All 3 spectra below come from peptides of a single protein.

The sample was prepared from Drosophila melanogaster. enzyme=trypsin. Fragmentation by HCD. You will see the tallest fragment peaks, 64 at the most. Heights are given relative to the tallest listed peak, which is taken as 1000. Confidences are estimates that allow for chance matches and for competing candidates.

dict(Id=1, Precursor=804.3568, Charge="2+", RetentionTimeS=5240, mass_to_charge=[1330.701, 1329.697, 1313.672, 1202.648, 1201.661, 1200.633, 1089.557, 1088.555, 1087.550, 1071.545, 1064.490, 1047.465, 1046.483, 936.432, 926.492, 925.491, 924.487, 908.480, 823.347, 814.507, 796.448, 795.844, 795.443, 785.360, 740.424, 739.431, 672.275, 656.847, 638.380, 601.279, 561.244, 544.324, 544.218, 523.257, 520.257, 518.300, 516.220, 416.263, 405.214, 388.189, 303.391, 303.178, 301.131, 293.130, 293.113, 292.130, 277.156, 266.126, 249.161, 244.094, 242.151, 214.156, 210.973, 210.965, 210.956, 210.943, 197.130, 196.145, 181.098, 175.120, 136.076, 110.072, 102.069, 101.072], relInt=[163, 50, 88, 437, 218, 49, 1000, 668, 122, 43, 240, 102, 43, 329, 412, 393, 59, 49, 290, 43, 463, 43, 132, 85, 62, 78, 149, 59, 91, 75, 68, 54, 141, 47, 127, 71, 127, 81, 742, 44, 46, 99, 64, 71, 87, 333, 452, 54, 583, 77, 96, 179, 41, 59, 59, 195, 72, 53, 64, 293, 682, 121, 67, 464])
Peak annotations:
- y1 +R, 175.120
- y4 +DVM, 520.257
- y7 +GMD, 823.347
- y8 +L, 936.432
- y9 +Q, 1064.490
- y10 2+ +H, 601.279
- b3 +GGE, 244.094
- b5 +YH, 544.218
- b6 +Q, 672.275
- b7 +L, 785.360
- y9-H2O, 1046.483
- y9-NH3, 1047.465
- a5, 516.220
- p-NH3 2+, 795.844
- immonium Q, 101.072
- immonium H, 110.072
- immonium Y, 136.076
Peptide call: GGEYHQLGMDDVMR
Estimated probability: 0.99
Runners-up: nothing close

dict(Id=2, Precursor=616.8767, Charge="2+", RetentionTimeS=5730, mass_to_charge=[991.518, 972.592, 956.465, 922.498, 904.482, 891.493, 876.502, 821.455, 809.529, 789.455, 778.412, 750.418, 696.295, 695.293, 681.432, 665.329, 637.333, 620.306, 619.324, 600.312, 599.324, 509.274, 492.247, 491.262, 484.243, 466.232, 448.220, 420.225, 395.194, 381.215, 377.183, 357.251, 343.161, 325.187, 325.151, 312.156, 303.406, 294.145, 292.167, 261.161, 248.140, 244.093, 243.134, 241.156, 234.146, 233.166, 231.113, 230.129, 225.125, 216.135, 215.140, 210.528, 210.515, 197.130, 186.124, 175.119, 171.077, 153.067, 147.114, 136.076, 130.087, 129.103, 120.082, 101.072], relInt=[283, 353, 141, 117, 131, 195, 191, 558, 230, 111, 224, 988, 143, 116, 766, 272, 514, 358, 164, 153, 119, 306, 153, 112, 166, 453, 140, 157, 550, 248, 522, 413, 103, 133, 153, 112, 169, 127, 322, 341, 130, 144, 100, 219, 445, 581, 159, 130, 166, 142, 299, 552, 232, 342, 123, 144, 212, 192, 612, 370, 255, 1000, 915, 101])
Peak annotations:
- y1 +K, 147.114
- y3 +PL, 357.251
- y6 +PNI, 681.432
- y7 +K, 809.529
- y8 +Y, 972.592
- b2 +FL, 261.161
- b5 2+ +YKP, 325.187
- b7 +NI, 876.502
- y1-H2O, 129.103
- y1-NH3, 130.087
- a2, 233.166
- immonium F, 120.082
- immonium Y, 136.076
Peptide call: FLYKPNIPLK
Estimated probability: 0.99
Runners-up: nothing close
Probable second peptide in the scan: ENVLIGEGAGFK, 2+, precursor 617.33. Ions: b2 244.093, b3 343.161, y7 665.329, y8 778.412, y9 891.493

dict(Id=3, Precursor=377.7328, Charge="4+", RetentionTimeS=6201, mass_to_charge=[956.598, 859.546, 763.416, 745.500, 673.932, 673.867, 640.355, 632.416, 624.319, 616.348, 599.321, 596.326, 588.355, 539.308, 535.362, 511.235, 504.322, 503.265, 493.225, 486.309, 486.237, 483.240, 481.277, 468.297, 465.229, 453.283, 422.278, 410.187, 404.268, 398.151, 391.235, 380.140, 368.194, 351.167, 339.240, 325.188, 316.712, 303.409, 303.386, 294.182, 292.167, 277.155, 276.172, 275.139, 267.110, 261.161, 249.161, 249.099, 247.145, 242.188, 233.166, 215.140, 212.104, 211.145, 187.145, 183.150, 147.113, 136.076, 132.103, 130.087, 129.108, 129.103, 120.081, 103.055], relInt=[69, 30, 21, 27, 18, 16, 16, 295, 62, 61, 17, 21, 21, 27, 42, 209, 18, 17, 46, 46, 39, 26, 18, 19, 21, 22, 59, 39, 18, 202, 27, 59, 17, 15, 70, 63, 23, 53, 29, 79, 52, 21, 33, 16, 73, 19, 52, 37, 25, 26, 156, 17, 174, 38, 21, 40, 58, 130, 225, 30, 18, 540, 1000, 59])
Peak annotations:
- y1 +K, 147.113
- y2 +F, 294.182
- y3 +K, 422.278
- y4 +L, 535.362
- y5 +P, 632.416
- y5 2+, 316.712
- y6 +I, 745.500
- y7 +N, 859.546
- y8 +P, 956.598
- b2 +FL, 261.161
- b5 2+ +YKP, 325.188
- b6 +N, 763.416
- y1-H2O, 129.103
- y1-NH3, 130.087
- y2-H2O, 276.172
- y2-NH3, 277.155
- y3-H2O, 404.268
- a2, 233.166
- internal-IP-CO, 183.150
- internal-IP, 211.145
- internal-PN, 212.104
- internal-LK, 242.188
- internal-YK, 292.167
- internal-PLK, 339.240
- internal-KPNI, 453.283
- internal-PLKF, 486.309
- internal-YKPN, 503.265
- immonium F, 120.081
- immonium Y, 136.076
Peptide call: FLYKPNIPLKFK
Estimated probability: 0.99
Runners-up: nothing close

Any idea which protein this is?
Probable cytochrome P450 12c1, mitochondrial (Cyp12c1, Q9VVR9).

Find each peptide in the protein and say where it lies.
GGEYHQLGMDDVMR (59-72), FLYKPNIPLK (507-516), FLYKPNIPLKFK (507-518).

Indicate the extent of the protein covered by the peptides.
They cover 5% of the protein, 26 of its 524 residues.